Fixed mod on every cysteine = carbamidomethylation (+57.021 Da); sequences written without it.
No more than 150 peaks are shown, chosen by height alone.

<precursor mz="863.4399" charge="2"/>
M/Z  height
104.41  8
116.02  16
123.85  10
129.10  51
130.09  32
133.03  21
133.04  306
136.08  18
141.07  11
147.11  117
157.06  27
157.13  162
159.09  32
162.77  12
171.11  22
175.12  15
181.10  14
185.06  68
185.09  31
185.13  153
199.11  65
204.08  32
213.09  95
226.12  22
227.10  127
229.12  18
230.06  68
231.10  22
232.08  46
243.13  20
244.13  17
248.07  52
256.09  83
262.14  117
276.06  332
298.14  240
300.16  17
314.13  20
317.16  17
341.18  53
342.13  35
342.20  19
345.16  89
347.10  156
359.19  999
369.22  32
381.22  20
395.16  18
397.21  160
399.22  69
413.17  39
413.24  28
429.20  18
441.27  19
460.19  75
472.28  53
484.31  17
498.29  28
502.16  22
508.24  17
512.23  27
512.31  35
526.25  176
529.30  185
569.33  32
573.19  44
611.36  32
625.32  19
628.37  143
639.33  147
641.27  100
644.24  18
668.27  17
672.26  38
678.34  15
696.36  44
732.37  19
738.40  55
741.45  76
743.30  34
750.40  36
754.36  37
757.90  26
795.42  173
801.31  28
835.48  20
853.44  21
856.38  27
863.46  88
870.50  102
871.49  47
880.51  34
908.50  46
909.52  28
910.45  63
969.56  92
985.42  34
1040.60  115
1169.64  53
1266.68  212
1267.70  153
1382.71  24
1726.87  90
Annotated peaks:
147.11,y(1)+ +K
262.14,y(2)+ +D
359.19,y(3)+ +P
472.28,y(4)+ +I
529.30,y(5)+ +G
628.37,y(6)+ +V
741.45,y(7)+ +I
870.50,y(8)+ +E
969.56,y(9)+ +V
1040.60,y(10)+ +A
1169.64,y(11)+ +E
1266.68,y(12)+ +P
185.13,b(2)+ +IA
345.16,b(3)+ +C
460.19,b(4)+ +D
856.38,b(8)+
985.42,b(9)+ +E
129.10,y(1)-H2O+
130.09,y(1)-NH3+
244.13,y(2)-H2O+
341.18,y(3)-H2O+
668.27,b(6)-H2O+
157.13,a(2)+
317.16,a(3)+
171.11,internal-AV
185.09,internal-DP-CO
199.11,internal-PE-CO
204.08,internal-AC-CO
213.09,internal-DP
227.10,internal-PE
229.12,internal-VE
232.08,internal-AC
243.13,internal-EI
248.07,internal-CD-CO
276.06,internal-CD
298.14,internal-PEA
300.16,internal-EAV
342.13,internal-DPE
347.10,internal-ACD
397.21,internal-PEAV
399.22,internal-EIVG
413.17,internal-DPEA
413.24,internal-AVEI
429.20,internal-EAVE
441.27,internal-VEIV
502.16,internal-CDPE
526.25,internal-PEAVE
639.33,internal-PEAVEI
133.04,imm(C(cam))
1267.70,y(12)+ 13C
Match: IACDPEAVEIVGIPDK
Conf.: 99%
Molecular formula: C75H124N18O26S
Monoisotopic mass: 1724.8655 Da
Precursor mass error: -0.1 ppm
Intensity explained: 74%
Bonds covered: 14 of 15

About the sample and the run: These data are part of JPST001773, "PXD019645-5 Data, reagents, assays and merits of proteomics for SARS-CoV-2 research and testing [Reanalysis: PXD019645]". Digestion of the proteins employed trypsin. Spectra from Orbitrap Fusion Lumos.